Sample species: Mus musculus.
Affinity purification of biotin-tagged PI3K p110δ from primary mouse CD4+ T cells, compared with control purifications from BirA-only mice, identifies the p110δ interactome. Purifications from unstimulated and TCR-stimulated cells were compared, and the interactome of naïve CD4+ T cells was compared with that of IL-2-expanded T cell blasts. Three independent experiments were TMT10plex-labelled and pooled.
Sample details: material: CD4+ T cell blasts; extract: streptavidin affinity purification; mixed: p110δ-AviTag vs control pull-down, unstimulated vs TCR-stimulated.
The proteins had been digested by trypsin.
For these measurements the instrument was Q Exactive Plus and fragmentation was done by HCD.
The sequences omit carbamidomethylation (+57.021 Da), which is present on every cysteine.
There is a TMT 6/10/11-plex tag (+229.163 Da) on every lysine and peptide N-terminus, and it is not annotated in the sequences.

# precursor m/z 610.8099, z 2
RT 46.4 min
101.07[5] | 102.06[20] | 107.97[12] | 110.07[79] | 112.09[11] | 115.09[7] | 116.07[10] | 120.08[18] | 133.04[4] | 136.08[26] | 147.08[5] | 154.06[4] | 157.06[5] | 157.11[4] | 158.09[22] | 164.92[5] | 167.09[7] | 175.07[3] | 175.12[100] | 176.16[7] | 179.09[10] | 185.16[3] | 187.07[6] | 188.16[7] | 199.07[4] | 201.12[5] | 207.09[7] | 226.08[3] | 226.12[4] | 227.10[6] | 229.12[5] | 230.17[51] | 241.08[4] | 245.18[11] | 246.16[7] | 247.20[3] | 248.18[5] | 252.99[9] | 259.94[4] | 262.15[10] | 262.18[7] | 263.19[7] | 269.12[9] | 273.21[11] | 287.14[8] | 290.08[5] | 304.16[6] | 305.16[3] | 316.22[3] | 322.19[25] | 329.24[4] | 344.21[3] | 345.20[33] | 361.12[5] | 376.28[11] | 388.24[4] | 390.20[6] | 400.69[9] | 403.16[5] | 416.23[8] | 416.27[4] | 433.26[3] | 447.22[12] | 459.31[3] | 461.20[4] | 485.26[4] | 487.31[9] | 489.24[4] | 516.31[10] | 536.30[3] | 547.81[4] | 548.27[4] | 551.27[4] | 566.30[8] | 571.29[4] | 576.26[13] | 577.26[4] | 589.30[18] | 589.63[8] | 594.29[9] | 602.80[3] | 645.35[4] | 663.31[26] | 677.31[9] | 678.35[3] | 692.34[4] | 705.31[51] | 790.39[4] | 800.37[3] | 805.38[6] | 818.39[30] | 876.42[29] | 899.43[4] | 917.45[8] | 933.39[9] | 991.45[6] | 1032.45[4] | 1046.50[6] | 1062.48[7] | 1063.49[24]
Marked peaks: Imm-E at 102.06; Imm-R-NH3 at 112.09; Imm-C(cam) at 133.04; y1-H2O at 157.11; y1-NH3 at 158.09; y1 at 175.12; whole tag at 230.17; y2-NH3 at 287.14; y2 at 304.16; b1 at 345.20; ACE internal at 361.12; a2 at 388.24; CEL internal at 403.16; b2 at 416.23; y4 at 516.31; a3 at 548.27; b3 at 576.26; y5 at 645.35; a4 at 677.31; b4 at 705.31; a5 at 790.39; y6 at 805.38; b5 at 818.39; y7 at 876.42; b6 at 917.45; b7 at 1046.50
Ranking:
1. DACELVER (very strong)
Calculated mass: 1219.6070 Da; Precursor mass error: -1.4 ppm; Cleavages seen: 7 of 7; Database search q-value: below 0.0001; From protein: Translation machinery-associated protein 16 (Tma16, Q9CR02); Position in protein: 73-80; Species: Mus musculus; Precursor neutral mass: 1219.605 Da; Residues the ladder does not order: none